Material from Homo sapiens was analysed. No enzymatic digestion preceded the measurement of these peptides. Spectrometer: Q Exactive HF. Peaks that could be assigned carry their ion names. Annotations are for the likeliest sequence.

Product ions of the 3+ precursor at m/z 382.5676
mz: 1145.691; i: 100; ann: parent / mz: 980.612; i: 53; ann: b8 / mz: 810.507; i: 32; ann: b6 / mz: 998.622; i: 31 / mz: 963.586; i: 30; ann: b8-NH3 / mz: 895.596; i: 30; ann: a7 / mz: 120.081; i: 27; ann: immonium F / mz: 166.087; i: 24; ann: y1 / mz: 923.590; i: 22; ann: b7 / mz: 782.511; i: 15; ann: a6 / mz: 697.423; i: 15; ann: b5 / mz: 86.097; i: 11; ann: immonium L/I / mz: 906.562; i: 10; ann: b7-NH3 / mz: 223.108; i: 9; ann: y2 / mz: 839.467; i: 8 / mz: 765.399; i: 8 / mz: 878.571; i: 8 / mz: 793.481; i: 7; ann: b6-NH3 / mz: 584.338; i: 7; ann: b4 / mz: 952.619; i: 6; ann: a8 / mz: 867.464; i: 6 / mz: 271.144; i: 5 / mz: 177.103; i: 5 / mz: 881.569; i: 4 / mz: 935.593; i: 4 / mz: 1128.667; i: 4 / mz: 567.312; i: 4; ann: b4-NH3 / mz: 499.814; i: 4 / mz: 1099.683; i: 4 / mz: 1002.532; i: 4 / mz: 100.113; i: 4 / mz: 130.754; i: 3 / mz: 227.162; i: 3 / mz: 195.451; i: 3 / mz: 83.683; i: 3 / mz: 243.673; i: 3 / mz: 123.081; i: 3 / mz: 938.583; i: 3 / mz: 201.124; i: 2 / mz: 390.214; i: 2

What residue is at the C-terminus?
Phenylalanine, i.e. F.

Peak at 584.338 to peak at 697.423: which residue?
Observed 113.085, residue mass 113.084, matched to leucine or isoleucine (L/I).

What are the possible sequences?
RRRDLLLGF [0.99]

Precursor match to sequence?
The error is -1.7 ppm, given a calculated m/z of 382.5682.

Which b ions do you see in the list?
b4, b5, b6, b7 and b8.

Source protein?
Integral membrane protein 2A (ITM2A, O43736), residues 228 to 236.